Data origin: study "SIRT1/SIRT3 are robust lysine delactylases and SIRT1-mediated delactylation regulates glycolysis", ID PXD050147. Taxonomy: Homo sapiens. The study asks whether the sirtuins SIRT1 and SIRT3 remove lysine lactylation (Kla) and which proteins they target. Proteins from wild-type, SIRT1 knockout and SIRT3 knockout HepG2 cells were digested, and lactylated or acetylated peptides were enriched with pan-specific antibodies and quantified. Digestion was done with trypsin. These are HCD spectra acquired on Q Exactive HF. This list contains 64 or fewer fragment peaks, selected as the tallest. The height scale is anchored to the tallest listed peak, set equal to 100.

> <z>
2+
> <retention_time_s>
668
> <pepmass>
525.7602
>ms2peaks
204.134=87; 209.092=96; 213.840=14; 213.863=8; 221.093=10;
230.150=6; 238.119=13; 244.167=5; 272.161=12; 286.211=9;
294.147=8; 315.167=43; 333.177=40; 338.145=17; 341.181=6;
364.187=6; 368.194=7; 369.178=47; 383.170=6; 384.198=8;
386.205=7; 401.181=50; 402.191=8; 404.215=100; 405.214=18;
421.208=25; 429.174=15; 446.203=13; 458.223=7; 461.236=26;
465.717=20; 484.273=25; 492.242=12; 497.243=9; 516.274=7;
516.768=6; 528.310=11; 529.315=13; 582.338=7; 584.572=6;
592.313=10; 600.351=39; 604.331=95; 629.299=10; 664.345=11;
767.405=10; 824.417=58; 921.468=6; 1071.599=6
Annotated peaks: y2 at 204.134; b2-18 at 209.092; internal GY at 221.093; internal K(lac)A-28 at 244.167; internal K(lac)A at 272.161; y3-18 at 315.167; y3 at 333.177; internal YK(lac) at 364.187; y6^2 at 384.198; y4-18 at 386.205; y4 at 404.215; internal GYK(lac) at 421.208; b4-18 at 429.174; internal K(lac)AEG at 458.223; y8^2 at 461.236; internal GYK(lac)A at 492.242; y5 at 604.331; b5-18 at 629.299; y7 at 824.417; y8 at 921.468
Sequences that fit:
- EPGYK(lac)AEGK, 75%